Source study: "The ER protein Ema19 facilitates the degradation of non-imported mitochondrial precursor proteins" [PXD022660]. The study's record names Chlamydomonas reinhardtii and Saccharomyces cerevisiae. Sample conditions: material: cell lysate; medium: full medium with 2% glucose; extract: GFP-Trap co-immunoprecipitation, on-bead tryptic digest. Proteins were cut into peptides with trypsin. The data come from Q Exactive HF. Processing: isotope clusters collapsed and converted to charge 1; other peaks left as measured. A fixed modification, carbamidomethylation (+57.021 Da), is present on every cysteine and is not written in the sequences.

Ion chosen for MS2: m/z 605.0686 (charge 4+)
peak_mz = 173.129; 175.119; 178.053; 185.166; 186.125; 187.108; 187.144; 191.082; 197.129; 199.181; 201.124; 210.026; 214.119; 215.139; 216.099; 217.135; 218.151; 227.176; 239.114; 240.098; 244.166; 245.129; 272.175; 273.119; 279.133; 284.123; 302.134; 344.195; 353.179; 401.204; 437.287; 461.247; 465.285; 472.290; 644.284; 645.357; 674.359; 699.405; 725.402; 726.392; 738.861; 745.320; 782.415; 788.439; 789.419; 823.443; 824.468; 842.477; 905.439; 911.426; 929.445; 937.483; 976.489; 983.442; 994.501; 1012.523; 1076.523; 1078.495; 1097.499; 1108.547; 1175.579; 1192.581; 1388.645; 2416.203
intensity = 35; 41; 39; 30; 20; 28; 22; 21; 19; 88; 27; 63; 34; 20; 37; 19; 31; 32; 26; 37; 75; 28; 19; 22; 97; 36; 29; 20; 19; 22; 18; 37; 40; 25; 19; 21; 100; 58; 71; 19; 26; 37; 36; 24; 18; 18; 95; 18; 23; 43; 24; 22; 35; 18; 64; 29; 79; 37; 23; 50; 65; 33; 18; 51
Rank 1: EQLKPFVVDSVVFM(+15.99)HNAIEAK [90%]
Modified residues: oxidation on M14
Elemental formula: C110H173N27O32S
Calculated monoisotopic mass: 2416.2461 Da
Precursor mass error: -0.3 ppm
Intensity explained: 31%
Bonds covered: 8 of 20
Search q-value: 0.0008
Source protein: Adenylosuccinate synthetase (ADE12, P80210)
Protein's organism: Saccharomyces cerevisiae
Matched peaks: 201.12 (y2-NH3), 218.15 (y2), 240.10 (b2-H2O), 284.12 (internal VDS-H2O), 302.13 (internal VDS), 344.20 (internal PFV), 353.18 (b3-H2O), 401.20 (internal VVDS), 472.29 (internal KPFV), 645.36 (y6), 725.40 (b6-H2O), 726.39 (b6-NH3), 738.86 (y13 2+), 782.42 (y7), 824.47 (b7-H2O), 842.48 (b7), 929.45 (y8), 1012.52 (y9-CH4SO), 1076.52 (y9), 1175.58 (y10)